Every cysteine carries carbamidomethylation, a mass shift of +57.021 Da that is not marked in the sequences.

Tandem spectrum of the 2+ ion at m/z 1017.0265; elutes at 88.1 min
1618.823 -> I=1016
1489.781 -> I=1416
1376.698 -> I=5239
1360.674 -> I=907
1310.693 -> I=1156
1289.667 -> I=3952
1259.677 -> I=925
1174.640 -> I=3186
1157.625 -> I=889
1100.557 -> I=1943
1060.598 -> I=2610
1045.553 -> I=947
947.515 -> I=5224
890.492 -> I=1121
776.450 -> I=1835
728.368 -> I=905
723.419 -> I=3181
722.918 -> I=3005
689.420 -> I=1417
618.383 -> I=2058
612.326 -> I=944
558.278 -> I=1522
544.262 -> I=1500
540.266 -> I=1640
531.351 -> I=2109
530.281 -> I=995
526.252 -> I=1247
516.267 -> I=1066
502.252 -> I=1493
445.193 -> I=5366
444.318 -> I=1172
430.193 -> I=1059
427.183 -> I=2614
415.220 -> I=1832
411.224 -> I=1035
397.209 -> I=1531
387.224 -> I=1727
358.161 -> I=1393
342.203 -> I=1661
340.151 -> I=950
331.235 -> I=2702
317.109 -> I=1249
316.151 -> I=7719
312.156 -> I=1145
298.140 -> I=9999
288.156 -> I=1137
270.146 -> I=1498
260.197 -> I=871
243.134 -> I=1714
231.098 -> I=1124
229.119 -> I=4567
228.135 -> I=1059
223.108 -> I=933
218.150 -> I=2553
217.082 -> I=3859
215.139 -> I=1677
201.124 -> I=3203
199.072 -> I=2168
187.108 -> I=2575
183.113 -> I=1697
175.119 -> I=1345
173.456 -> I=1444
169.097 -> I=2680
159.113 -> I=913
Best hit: VSEVELSN[Deamidated]NIGNSASSLLAK 0.98
Modified residues: deamidation on N8 | Formula: C85H145N23O34 | Calculated mass: 2032.0324 Da | Backbone bonds with an ion: 17 of 19 | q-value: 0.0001 | Source protein: Chaperone protein HtpG (htpG, Q8RGH4) | Protein positions: 506-525 | Measured neutral mass: 2032.038 Da
Marked peaks: 159.11 -> a2; 169.10 -> b2-H2O; 187.11 -> b2; 199.07 -> SE-H2O internal; 201.12 -> y2-NH3; 215.14 -> EL-CO internal; 217.08 -> SE internal; 218.15 -> y2; 228.14 -> NI internal; 229.12 -> EV internal; 243.13 -> EL internal; 288.16 -> a3; 298.14 -> b3-H2O; 316.15 -> b3; 317.11 -> SN[Deamidated]N internal; 331.24 -> y3; 340.15 -> EVE-H2O internal; 342.20 -> VEL internal; 358.16 -> EVE internal; 387.22 -> a4; 397.21 -> b4-H2O; 415.22 -> b4; 430.19 -> LSN[Deamidated]N internal; 444.32 -> y4; 445.19 -> SEVE internal; 516.27 -> a5; 526.25 -> b5-H2O; 531.35 -> y5; 544.26 -> b5; 618.38 -> y6; 689.42 -> y7; 776.45 -> y8; 890.49 -> y9; 947.52 -> y10; 1060.60 -> y11; 1157.63 -> y12-NH3; 1174.64 -> y12; 1289.67 -> y13; 1376.70 -> y14; 1489.78 -> y15; 1618.82 -> y16

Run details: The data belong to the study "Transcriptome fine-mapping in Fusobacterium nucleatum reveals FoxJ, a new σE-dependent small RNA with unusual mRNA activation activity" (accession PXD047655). The sample was sourced from Fusobacterium nucleatum subsp. nucleatum ATCC 23726. Recorded for this sample: strain: ATCC 23726; material: cells; genome: NZ_CP028109.1. Cleavage enzyme: trypsin. Which instrument and fragmentation? Orbitrap Fusion and HCD.